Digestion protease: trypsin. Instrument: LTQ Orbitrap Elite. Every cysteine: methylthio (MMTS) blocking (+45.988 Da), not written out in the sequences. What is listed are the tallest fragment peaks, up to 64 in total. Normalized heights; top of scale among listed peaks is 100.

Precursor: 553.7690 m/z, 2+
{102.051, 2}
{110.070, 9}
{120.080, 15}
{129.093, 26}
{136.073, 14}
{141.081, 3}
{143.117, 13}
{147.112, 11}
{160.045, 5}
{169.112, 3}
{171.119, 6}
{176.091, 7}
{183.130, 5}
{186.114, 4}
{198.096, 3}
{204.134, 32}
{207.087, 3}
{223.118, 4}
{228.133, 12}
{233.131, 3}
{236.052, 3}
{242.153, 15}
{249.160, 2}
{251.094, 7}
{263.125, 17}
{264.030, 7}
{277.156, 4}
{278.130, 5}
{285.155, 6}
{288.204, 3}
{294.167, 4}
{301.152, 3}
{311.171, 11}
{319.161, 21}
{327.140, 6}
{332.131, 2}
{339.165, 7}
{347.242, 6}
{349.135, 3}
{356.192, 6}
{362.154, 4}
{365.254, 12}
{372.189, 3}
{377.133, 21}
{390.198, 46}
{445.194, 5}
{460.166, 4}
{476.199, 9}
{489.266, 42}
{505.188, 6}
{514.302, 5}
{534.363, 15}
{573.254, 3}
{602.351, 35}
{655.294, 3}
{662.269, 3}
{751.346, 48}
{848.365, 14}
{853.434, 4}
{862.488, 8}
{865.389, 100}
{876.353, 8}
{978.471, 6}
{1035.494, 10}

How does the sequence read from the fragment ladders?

Precursor m/z 553.7690, charge 2+, neutral mass 1105.523 Da.

y series read C-terminus first; origin at water plus a proton (19.018):
y1 147.112: +128.094 = K
y2 204.134: +57.022 = G
y3 319.161: +115.027 = D
y4 390.198: +71.037 = A
y5 489.266: +99.068 = V
y6 602.351: +113.085 = L/I
y7 751.346: +148.995 = C(+45.99)
y8 865.389: +114.043 = N
y9 978.471: +113.082 = L/I
y10 1035.494: +57.023 = G
Intact peptide (MH+) less the final y ion: 71.04 = A

The b series is read from the N-terminus and starts from a proton (1.007):
b 356.192: +355.185 = an unresolved gap
b 505.188: +148.996 = C(+45.99)

Answer: the peptide is AGINCLVADGK, with calculated mass 1105.526 Da. The ladders do not distinguish L from I.

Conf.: high
Interpreted peaks: {"y8": 865.389, "y7": 751.346, "y4": 390.198, "y5": 489.266, "y6": 602.351, "y2": 204.134, "INC internal": 377.133, "y3": 319.161, "y8-NH3": 848.365, "IN internal": 228.133, "y1": 147.112, "y10": 1035.494, "NCLV internal": 476.199, "b4-NH3": 339.165, "GIN internal": 285.155, "b5": 505.188, "b4": 356.192, "y9": 978.471, "CLV internal": 362.154, "y4-H2O": 372.189, "y3-H2O": 301.152}